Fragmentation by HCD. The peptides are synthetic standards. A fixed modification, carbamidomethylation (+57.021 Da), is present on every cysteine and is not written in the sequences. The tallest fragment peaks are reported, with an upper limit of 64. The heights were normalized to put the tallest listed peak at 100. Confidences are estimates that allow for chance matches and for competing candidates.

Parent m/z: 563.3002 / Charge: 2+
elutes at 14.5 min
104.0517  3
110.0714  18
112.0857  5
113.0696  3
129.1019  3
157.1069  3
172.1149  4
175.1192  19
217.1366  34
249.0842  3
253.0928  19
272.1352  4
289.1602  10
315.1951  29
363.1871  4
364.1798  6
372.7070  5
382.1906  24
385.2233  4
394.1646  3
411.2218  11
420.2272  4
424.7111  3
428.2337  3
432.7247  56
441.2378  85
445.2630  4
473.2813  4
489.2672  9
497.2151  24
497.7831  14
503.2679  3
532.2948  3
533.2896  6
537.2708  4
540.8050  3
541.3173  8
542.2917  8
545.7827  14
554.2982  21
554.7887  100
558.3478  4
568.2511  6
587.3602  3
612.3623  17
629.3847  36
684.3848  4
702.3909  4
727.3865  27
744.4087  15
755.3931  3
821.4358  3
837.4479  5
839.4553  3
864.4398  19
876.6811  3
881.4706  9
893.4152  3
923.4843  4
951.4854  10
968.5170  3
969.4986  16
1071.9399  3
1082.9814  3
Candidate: MIHDAIRNR - 0.99
Modifications: none
Elemental formula: C46H80N18O13S
Share of listed intensity explained: 83%
Bonds covered: 8 of 8
Neutral mass: 1124.586 Da
Residues whose order the peaks leave open: none
Peak identities:
m/z 554.7887: precursor-NH3^2
m/z 441.2378: y7^2
m/z 432.7247: y7-NH3^2
m/z 629.3847: y5
m/z 217.1366: a2
m/z 315.1951: y5^2
m/z 727.3865: y6-NH3
m/z 497.2151: b4
m/z 382.1906: b3
m/z 554.2982: precursor-H2O^2
m/z 253.0928: internal HD
m/z 175.1192: y1
m/z 864.4398: y7-NH3
m/z 110.0714: immonium H
m/z 612.3623: y5-NH3
m/z 744.4087: y6
m/z 497.7831: y8^2
m/z 951.4854: b8
m/z 289.1602: y2
m/z 489.2672: y8-NH3^2
m/z 881.4706: y7
m/z 541.3173: y4-NH3
m/z 364.1798: b3-H2O
m/z 568.2511: b5
m/z 372.7070: y6^2
m/z 837.4479: b7
m/z 112.0857: immonium R-NH3
m/z 445.2630: y3
m/z 558.3478: y4
m/z 272.1352: y2-NH3
m/z 923.4843: a8
m/z 428.2337: y3-NH3
m/z 157.1069: y1-H2O
m/z 104.0517: immonium M